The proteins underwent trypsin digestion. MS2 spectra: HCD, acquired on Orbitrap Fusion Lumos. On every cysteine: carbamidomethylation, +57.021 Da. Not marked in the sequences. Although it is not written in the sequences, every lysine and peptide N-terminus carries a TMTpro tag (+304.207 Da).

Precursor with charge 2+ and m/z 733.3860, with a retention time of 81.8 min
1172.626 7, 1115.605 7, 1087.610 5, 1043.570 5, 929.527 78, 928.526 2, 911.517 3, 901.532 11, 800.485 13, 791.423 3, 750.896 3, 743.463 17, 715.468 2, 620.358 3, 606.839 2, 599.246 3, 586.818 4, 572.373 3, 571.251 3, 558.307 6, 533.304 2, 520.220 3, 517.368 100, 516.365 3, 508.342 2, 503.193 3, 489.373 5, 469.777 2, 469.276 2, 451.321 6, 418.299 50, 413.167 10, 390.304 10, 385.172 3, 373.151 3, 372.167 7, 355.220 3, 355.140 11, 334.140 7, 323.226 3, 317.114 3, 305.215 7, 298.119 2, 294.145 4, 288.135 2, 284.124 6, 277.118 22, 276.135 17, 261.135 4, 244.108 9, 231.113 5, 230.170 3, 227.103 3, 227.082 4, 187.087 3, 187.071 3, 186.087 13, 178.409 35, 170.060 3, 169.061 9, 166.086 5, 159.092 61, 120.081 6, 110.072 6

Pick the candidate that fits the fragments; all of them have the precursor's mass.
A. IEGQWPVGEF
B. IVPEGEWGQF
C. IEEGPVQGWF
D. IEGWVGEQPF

Answer: B

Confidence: 99%
Ions assigned: imm(F) at 120.08; imm(W) at 159.09; y1 at 166.09; int. EG-H2O at 169.06; int. GQ at 186.09; int. EG at 187.07; int. PE at 227.10; int. WG at 244.11; y2-H2O at 276.14; y2-NH3 at 277.12; int. PEG at 284.12; y2 at 294.15; tag ion at 305.22; y3-NH3 at 334.14; int. GEW-H2O at 355.14; int. WGQ at 372.17; int. GEW at 373.15; a1 at 390.30; int. PEGE at 413.17; b1 at 418.30; a2 at 489.37; b2 at 517.37; y4-NH3 at 520.22; int. PEGEW at 599.25; a4 at 715.47; b4 at 743.46; b5 at 800.49; a6 at 901.53; b6-H2O at 911.52; b6 at 929.53; a7 at 1087.61; b7 at 1115.61; b8 at 1172.63